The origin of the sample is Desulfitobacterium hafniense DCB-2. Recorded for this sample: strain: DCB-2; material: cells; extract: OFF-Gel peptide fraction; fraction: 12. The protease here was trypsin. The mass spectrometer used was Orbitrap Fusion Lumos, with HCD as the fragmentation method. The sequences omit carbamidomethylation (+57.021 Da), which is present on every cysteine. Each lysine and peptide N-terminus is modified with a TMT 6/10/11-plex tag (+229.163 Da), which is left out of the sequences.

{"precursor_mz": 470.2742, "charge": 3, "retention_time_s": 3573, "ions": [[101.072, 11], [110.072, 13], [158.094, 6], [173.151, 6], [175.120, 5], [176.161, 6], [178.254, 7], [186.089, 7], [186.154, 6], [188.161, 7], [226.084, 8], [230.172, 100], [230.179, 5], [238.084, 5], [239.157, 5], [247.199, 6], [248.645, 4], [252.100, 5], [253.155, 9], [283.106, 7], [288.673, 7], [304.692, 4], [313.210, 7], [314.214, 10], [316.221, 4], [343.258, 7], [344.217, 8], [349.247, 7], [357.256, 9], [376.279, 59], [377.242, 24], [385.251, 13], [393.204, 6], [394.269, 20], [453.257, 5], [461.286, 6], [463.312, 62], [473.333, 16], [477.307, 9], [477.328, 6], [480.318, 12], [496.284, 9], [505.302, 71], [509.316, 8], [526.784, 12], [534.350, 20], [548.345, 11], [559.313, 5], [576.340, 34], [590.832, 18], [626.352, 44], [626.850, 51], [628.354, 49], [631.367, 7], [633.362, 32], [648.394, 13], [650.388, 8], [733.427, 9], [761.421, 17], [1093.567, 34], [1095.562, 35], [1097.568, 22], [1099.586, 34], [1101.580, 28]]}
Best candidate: FQAGQNASK [99%]
Modified residues: only the fixed ones | Molecular formula: C56[13C]8H103N15[15N]2O18 | Calculated mass: 1407.7876 Da | Bond coverage: 8 of 8 | Taxon: Desulfitobacterium hafniense | Stretches of unproven order: none
Annotation: y1 at 376.28, y2 at 463.31, y3 at 534.35, y4 at 648.39, b1 at 377.24, b2 at 505.30, b3 at 576.34, b4 at 633.36, b5 at 761.42, y4-17 at 631.37, b3-17 at 559.31, a1 at 349.25, a2 at 477.31, a3 at 548.35, a5 at 733.43, immonium Q at 101.07, whole tag at 230.17